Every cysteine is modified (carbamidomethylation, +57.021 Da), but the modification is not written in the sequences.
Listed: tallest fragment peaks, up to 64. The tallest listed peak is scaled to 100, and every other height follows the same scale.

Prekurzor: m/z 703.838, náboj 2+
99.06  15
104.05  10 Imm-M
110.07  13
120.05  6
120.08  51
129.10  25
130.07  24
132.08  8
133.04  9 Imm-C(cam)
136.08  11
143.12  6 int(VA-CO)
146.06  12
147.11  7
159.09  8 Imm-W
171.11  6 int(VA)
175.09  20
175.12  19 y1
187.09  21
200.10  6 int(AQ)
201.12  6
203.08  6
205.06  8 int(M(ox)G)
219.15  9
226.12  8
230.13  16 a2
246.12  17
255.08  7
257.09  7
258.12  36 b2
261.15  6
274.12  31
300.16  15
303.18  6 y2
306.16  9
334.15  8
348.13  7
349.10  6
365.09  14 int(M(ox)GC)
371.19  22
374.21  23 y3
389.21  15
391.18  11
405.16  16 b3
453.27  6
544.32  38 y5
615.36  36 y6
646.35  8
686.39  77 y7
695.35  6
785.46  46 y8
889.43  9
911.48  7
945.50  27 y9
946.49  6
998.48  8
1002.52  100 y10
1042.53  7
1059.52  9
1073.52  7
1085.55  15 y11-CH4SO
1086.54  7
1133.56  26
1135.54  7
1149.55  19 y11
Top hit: AWM(ox)GCVAAGIAQR, 99%
Chemical formula: C59H95N19O17S2
Monoisotopic mass: 1405.6595 Da
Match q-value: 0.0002
Order not fixed by the main ion series: A1-W2, G9-I10

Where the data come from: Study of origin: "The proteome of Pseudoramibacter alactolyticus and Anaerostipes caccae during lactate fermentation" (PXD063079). The study covers Anaerostipes caccae and Pseudoramibacter alactolyticus. The digesting enzyme was trypsin. Acquired on Q Exactive with HCD.